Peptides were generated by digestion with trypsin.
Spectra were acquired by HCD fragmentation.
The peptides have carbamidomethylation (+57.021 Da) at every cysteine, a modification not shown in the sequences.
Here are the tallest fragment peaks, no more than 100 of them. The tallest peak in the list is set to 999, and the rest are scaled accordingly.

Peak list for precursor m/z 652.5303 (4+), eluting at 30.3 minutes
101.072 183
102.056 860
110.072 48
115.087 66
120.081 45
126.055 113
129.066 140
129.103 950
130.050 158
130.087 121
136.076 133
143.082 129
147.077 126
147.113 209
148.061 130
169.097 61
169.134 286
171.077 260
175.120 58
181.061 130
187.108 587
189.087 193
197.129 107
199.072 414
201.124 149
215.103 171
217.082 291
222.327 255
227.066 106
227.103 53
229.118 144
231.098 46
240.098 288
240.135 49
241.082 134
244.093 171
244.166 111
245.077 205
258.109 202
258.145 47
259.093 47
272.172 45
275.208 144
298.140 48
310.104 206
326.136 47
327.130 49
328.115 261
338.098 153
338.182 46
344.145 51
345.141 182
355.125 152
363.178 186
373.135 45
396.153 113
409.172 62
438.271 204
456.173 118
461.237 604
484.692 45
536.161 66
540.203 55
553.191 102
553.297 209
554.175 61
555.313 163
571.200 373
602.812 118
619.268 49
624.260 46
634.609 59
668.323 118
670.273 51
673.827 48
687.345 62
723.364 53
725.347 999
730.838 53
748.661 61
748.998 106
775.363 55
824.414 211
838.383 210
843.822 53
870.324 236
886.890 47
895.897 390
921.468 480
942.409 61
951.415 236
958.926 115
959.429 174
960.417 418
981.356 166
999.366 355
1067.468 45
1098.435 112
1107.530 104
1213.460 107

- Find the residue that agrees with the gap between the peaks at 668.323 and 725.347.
  The gap is 57.024, which matches glycine (G), residue mass 57.021.

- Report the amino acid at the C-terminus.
  The residue is lysine (K).

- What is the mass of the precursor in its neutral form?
  Neutral mass: 2606.092 Da; formula: (m/z − 1.00728) × 4.

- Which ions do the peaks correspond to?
  147.113 -> y1 +K, 275.208 -> y2 +K, 438.271 -> y3 +Y, 553.297 -> y4 +D, 668.323 -> y5 +D, 725.347 -> y6 +G, 363.178 -> y6^2+, 824.414 -> y7 +V, 921.468 -> y8 +P, 461.237 -> y8^2+, 1107.530 -> y10 +GE, 730.838 -> y13^2+ +N[Deamidated]HT, 838.383 -> y15^2+ +SQ, 895.897 -> y16^2+ +D, 960.417 -> y17^2+ +E, 1067.468 -> y19^2+ +DV, 217.082 -> b2 +ES, 843.822 -> b15^2+, 129.103 -> y1-H2O, 130.087 -> y1-NH3, 886.890 -> y16-H2O^2+, 951.415 -> y17-H2O^2+, 199.072 -> b2-H2O, 328.115 -> b3-H2O, 456.173 -> b4-H2O, 571.200 -> b5-H2O, 670.273 -> b6-H2O, 102.056 -> a1, 189.087 -> a2, 169.134 -> PV-CO internal, 187.108 -> DV-CO internal, 197.129 -> PV internal, 201.124 -> VE-CO internal, 215.103 -> DV internal, 227.066 -> ED-H2O internal, 227.103 -> EP internal, 229.118 -> VE internal, 240.098 -> EQ-H2O internal, 244.093 -> QD internal, 245.077 -> ED internal, 258.109 -> EQ internal, 326.136 -> DVE-H2O internal, 327.130 -> SEQ-H2O internal, 344.145 -> DVE internal, 345.141 -> SEQ internal, 355.125 -> EQD-H2O internal, 373.135 -> EQD internal, 101.072 -> imm. Q, 110.072 -> imm. H, 136.076 -> imm. Y

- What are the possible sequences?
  {"ESEQDVEDSQN[Deamidated]HTGEPVGDDYKK": "fairly high", "ESEQDVEDSQ[Deamidated]NHTGEPVGDDYKK": "very low"}
Too few site-determining ions to place the modification firmly.

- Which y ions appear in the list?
  y1, y2, y3, y4, y5, y6, y7, y8, y10, y13, y15, y16, y17 and y19.